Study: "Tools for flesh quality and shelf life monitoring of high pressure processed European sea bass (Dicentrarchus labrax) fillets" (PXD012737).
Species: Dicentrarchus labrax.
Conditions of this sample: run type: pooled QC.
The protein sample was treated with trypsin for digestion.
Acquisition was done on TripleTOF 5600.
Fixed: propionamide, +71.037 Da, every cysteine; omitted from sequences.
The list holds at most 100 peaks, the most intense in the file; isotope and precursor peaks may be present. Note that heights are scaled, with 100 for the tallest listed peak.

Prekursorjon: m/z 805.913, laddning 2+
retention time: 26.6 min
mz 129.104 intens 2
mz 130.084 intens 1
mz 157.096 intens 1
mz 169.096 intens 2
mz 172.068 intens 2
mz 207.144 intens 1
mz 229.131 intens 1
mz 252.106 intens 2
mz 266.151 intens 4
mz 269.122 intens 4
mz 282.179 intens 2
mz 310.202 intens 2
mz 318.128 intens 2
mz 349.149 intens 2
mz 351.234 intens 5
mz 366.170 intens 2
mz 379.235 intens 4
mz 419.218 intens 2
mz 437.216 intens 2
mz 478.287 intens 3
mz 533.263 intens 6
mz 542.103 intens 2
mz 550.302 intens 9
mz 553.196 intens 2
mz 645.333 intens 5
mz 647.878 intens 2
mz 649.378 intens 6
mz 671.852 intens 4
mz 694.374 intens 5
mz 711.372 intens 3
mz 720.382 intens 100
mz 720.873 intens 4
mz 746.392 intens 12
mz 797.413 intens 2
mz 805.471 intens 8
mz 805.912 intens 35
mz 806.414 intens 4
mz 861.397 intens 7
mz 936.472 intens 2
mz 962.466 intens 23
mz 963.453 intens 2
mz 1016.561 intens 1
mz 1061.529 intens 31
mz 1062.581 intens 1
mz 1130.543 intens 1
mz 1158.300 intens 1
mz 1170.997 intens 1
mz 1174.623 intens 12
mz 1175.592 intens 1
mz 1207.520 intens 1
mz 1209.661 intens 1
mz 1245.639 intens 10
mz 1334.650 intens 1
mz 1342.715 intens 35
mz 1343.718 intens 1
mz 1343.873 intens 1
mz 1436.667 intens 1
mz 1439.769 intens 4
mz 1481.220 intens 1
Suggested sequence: GNPPAIVTDTPEMIR (0.99)
PTMs: none; Formula: C69H115N19O23S; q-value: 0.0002; Protein match: Nebulin (NEB, A0A8C4F3W3)
Assigned peaks:
169.096	int(PA)
172.068	b2
266.151	int(PPA)
269.122	b3
318.128	int(TDT)
349.149	b4-17
379.235	int(PPAI)
437.216	b5
533.263	b6-17
550.302	b6
645.333	y5
649.378	b7
671.852	y12^2
711.372	y13-18^2
720.382	y13^2
746.392	y6
797.413	precursor-17^2
805.912	precursor^2
806.414	precursor^2+i
861.397	y7
962.466	y8
1061.529	y9
1174.623	y10
1245.639	y11
1342.715	y12
1343.718	y12+i
1439.769	y13